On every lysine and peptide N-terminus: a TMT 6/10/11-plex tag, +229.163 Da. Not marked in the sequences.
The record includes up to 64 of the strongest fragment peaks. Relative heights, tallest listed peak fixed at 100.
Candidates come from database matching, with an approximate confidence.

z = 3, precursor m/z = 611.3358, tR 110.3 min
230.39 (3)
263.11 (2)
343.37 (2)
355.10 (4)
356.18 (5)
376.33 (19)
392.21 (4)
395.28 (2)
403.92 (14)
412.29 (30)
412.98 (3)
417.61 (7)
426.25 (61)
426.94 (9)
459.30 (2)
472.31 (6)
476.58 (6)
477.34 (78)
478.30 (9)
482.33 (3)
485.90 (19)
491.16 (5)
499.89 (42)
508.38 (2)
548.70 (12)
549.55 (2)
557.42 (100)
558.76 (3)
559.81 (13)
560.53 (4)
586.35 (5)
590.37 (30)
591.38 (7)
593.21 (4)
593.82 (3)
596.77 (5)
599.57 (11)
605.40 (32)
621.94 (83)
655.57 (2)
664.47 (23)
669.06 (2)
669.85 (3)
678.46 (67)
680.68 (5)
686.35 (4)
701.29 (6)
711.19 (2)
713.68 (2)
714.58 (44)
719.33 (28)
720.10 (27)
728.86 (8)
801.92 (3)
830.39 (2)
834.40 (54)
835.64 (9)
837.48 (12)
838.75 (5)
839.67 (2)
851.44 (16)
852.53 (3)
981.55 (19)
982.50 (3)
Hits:
1. LENQHFDEITK 0.99
Molecular formula: C76[13C]8H132N18[15N]2O25
Monoisotopic mass: 1830.9882 Da
Matched intensity: 70%
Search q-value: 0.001
Measured neutral mass: 1830.986 Da
Fragment annotation: b7 2+ 557.42 | b8 2+ 621.94 | y2 477.34 | b9 2+ 678.46 | b5 2+ 426.25 | y5 834.40 | b6 2+ 499.89 | p-H2O 3+ 605.40 | y3 590.37 | y4 719.33 | y6 981.55 | y1 376.33 | b5 851.44 | y7 2+ 559.81 | b7-H2O 2+ or b7-NH3 2+ 548.70 | y2 isotope 478.30 | b10 2+ 728.86 | y3 isotope 591.38 | b2 472.31 | b3 586.35 | y6 isotope 982.50 | b5 isotope 852.53 | y2-H2O 459.30

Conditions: The enzyme used for digestion was trypsin. Spectra were recorded on Orbitrap Fusion Lumos using CID fragmentation. MS2 resolution: low (0.5 m/z tolerance).